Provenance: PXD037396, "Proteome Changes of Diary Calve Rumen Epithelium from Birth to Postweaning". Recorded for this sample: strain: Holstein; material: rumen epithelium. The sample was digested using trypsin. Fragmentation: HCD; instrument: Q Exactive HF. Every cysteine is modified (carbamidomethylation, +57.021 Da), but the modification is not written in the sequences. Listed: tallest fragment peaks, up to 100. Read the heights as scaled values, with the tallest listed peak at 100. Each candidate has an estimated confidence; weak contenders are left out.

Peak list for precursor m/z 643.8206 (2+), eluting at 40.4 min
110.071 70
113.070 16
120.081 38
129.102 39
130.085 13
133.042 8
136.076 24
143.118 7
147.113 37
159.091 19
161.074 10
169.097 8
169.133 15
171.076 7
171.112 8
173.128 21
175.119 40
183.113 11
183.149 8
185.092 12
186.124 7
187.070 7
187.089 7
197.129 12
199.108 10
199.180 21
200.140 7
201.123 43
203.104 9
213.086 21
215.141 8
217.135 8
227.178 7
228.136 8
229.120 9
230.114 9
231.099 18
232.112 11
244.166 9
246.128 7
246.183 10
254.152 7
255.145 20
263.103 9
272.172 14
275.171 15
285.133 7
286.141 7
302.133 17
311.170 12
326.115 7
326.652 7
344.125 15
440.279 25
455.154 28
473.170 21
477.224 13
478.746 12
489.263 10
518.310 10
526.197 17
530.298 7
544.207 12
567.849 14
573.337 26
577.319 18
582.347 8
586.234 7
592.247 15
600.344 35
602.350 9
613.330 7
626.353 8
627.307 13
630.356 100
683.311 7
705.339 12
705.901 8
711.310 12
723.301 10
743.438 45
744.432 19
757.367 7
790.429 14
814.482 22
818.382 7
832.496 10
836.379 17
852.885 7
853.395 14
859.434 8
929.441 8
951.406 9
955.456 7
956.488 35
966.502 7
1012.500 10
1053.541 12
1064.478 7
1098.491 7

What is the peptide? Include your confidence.
(pyro)-QMTEALGPSTIR (secure)

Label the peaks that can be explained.
y6 630.356; y7 743.438; y1 175.119; b4-18 455.154; y5 573.337; y8 814.482; b4 473.170; internal TEA 302.133; b5-18 526.197; b3 344.125; b5 544.207; y6-17 613.330; b3-18 326.115; internal PST 286.141

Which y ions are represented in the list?
y1, y5, y6, y7 and y8.

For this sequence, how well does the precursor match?
Against the calculated m/z of 643.8241, the error is -5.4 ppm.